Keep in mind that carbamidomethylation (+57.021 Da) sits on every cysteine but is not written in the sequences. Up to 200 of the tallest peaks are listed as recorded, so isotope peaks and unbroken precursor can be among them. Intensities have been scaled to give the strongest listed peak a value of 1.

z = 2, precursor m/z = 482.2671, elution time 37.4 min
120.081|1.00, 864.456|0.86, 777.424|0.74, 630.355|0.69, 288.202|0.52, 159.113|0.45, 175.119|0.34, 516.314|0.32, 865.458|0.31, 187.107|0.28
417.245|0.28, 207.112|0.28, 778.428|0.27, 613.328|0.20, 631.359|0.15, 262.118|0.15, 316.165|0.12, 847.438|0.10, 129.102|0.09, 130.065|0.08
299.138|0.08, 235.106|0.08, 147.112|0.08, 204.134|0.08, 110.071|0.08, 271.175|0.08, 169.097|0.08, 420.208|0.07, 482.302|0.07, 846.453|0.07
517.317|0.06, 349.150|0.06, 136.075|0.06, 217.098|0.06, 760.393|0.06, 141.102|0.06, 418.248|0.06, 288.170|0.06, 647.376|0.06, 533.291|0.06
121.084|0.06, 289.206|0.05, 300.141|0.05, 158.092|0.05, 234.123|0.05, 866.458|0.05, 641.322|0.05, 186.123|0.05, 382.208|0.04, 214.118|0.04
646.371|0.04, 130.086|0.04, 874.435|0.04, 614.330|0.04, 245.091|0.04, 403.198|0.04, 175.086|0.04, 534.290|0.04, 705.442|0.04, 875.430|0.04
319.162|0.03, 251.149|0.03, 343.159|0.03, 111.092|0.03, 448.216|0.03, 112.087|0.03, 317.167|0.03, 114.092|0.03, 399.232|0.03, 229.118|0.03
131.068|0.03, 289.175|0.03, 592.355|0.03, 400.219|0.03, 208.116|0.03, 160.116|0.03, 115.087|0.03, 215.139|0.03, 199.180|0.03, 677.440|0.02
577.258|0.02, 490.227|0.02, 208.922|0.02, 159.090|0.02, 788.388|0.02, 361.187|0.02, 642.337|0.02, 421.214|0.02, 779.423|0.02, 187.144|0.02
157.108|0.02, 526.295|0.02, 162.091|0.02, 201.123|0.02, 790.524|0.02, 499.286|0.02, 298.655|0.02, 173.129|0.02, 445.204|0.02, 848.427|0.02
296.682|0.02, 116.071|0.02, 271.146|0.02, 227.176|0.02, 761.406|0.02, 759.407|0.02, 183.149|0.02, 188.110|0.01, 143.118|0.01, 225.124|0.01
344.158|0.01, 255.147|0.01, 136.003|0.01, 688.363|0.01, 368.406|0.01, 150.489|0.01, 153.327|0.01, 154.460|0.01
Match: VSFNVELR 99%
Modified residues: none
Elemental formula: C43H70N12O13
Theoretical neutral mass: 962.5185 Da
Matched intensity: 78%
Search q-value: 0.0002
Fragment annotation: y1 at 175.12; y2 at 288.20; y3 at 417.25; y4 at 516.31; y5 at 630.36; y6 at 777.42; y7 at 864.46; b2 at 187.11; b4 at 448.22; y1-H2O at 157.11; y1-NH3 at 158.09; y2-NH3 at 271.18; y3-H2O at 399.23; y3-NH3 at 400.22; y4-NH3 at 499.29; y5-NH3 at 613.33; y6-H2O at 759.41; y6-NH3 at 760.39; y7-H2O at 846.45; b2-H2O at 169.10; b3-H2O at 316.17; a2 at 159.11; NV-CO internal at 186.12; VE-CO internal at 201.12; SF-CO internal at 207.11; NV internal at 214.12; SF-H2O internal at 217.10; VE internal at 229.12; FN-CO internal at 234.12; SF internal at 235.11; FN internal at 262.12; NVE internal at 343.16; SFN internal at 349.15; FNV internal at 361.19; FNVE internal at 490.23; R-NH3 immonium at 112.09; F immonium at 120.08; F immonium iso1 at 121.08; a2 iso1 at 160.12; b2 iso1 at 188.11; SF-CO internal iso1 at 208.12; y2 iso1 at 289.21; b3-H2O iso1 at 317.17; y3 iso1 at 418.25; y4 iso1 at 517.32; y5-NH3 iso1 at 614.33; y5 iso1 at 631.36; y6 iso1 at 778.43; y7 iso1 at 865.46; y7 iso2 at 866.46

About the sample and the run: Protein cleavage by trypsin. The instrument was Q Exactive, and the fragmentation method was HCD.